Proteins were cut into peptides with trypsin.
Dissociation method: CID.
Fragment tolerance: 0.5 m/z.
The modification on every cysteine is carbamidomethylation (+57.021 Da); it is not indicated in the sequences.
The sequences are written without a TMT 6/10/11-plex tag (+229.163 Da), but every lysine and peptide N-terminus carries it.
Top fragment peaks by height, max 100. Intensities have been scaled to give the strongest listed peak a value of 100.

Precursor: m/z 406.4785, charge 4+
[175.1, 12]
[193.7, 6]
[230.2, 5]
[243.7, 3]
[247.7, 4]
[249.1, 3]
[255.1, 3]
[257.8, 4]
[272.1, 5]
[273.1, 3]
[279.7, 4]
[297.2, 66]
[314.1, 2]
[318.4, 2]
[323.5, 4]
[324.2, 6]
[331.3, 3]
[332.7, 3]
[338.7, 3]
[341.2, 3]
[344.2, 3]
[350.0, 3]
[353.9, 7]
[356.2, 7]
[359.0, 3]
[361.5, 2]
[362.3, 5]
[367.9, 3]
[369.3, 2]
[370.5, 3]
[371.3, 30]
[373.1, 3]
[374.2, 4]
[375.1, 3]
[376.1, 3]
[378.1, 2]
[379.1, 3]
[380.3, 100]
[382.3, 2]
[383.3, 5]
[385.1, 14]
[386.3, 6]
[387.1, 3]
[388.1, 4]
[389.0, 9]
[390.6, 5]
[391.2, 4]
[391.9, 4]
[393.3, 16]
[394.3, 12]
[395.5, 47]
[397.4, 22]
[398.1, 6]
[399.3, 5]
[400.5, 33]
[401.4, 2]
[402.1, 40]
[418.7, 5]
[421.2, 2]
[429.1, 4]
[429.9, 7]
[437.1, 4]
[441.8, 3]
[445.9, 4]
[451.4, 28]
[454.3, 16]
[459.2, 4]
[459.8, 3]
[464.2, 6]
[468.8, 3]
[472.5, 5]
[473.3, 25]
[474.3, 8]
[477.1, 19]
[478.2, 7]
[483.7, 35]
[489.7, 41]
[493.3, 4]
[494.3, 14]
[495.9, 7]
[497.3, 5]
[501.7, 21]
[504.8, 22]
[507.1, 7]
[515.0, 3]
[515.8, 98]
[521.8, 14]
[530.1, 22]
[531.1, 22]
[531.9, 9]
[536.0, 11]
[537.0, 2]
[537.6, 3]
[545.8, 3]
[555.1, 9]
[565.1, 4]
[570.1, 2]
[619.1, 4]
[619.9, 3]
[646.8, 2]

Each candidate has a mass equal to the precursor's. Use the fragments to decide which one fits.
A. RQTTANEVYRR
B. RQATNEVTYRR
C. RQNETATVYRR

Select A (RQTTANEVYRR).

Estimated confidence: 99%
Fragment assignments: 515.8 -> b7^2, 402.1 -> precursor-H2O^4, 483.7 -> b10^3, 451.4 -> b6^2, 504.8 -> y8^2, 454.3 -> y7^2, 494.3 -> y3, 175.1 -> y1